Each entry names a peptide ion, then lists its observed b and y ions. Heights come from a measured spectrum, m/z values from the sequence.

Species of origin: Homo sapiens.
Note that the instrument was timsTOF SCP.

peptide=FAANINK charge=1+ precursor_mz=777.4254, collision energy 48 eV
261.156 | 56 y2; 290.150 | 78 b3; 374.240 | 29 y3; 404.193 | 100 b4; 488.283 | 12 y4; 517.277 | 70 b5; 559.320 | 44 y5; 630.357 | 55 y6
631.320 | 46 b6

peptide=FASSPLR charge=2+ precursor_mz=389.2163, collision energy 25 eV
219.113 | 11 b2; 385.256 | 14 y3; 472.288 | 12 y4; 559.320 | 100 y5; 630.357 | 36 y6

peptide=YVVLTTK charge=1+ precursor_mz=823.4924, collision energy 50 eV
248.160 | 19 y2; 263.139 | 46 b2; 349.208 | 68 y3; 362.207 | 53 b3; 462.292 | 74 y4; 475.292 | 66 b4; 561.361 | 100 y5; 576.339 | 68 b5
660.429 | 44 y6; 677.387 | 29 b6